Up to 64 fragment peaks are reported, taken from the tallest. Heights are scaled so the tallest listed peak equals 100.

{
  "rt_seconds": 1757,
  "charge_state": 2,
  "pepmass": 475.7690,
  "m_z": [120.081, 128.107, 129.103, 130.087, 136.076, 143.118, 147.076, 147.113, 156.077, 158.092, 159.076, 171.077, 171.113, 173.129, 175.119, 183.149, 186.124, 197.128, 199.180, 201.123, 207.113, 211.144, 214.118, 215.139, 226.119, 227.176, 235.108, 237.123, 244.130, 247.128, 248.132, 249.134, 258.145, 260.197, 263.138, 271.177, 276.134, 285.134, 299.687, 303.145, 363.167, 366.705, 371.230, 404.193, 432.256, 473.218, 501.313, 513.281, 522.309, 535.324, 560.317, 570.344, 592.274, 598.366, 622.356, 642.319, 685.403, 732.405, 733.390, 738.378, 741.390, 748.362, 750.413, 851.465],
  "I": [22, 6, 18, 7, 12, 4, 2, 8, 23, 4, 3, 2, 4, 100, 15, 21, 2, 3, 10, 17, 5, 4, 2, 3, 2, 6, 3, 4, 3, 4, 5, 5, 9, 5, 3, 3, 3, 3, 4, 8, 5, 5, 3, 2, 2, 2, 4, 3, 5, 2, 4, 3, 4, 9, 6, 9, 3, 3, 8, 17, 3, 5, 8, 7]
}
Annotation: 147.113 (y1 +K), 260.197 (y2 +I), 535.324 (y4 +FQ), 622.356 (y5 +S), 750.413 (y6 +Q), 432.256 (y7++ +I), 201.123 (b2 +SI), 129.103 (y1-H2O), 130.087 (y1-NH3), 371.230 (y3-NH3), 732.405 (y6-H2O), 733.390 (y6-NH3), 366.705 (y6-H2O++), 173.129 (a2), 207.113 (internal-SF-CO), 235.108 (internal-SF), 276.134 (internal-FQ), 363.167 (internal-QSF), 120.081 (immonium F)
Proposed sequence: SIQSFQIK
ID confidence: firm, 99%
Alternatives: -
PTMs: none
Chemical formula: C43H71N11O13
Calculated monoisotopic mass: 949.5233 Da
Explained intensity: 47%
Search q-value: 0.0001
Taxon: Mus musculus

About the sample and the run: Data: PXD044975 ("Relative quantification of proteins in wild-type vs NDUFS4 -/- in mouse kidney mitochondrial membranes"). Organism(s): Mus musculus. Conditions of this sample: material: kidney mitochondrial membranes; genotype: Ndufs4 knockout (-/-); health: Leigh syndrome model; time: age 4-5 weeks. The proteins were cleaved with trypsin. The measurements used Q Exactive HF as the mass spectrometer and HCD for fragmentation.